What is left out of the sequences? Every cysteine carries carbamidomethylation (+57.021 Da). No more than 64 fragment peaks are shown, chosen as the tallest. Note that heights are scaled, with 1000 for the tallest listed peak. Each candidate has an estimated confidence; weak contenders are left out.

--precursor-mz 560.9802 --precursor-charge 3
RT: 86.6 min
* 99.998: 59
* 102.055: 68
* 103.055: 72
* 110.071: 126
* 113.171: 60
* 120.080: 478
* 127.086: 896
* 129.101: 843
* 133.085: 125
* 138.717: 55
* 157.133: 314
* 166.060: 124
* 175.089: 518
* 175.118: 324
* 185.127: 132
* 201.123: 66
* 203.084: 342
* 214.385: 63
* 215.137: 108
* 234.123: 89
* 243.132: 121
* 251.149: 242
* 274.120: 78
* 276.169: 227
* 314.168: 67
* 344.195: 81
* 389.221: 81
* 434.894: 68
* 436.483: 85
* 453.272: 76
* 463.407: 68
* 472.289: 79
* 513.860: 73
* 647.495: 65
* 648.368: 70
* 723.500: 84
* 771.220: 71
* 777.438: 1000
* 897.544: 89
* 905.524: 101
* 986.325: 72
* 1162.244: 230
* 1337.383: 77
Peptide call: AMALELFKPFVMKR (fairly high, 90%)
Modifications: none; Formula: C79H129N19O17S2; Explained intensity: 41%; Backbone bonds with an ion: 5 of 13; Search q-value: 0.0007
Fragment ions:
| m/z | ion |
|---|---|
| 175.118 | y1 |
| 777.438 | y6 |
| 389.221 | y6²⁺ |
| 905.524 | y7 |
| 453.272 | y7²⁺ |
| 203.084 | b2 |
| 274.120 | b3 |
| 175.089 | a2 |
| 314.168 | int. ALE |
| 344.195 | int. PFV |
| 472.289 | int. KPFV |
| 102.055 | immonium E |
| 120.080 | immonium F |

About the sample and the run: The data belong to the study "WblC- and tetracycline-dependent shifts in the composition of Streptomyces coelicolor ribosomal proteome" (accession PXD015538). The sample material stems from Streptomyces coelicolor A3(2). The study tests whether the antibiotic-responsive transcription factor WblC (WhiB7) changes the protein composition of ribosomes during tetracycline stress in Streptomyces coelicolor. 70S ribosome fractions from untreated wild type, tetracycline-treated wild type and tetracycline-treated ΔwblC cells were compared by label-free quantitative proteomics. Conditions of this sample: strain: A3(2); material: 70S ribosome fraction; genotype: wild type; treatment: untreated. Enzyme used for proteolysis: trypsin. Acquisition details: instrument Q Exactive, fragmentation HCD.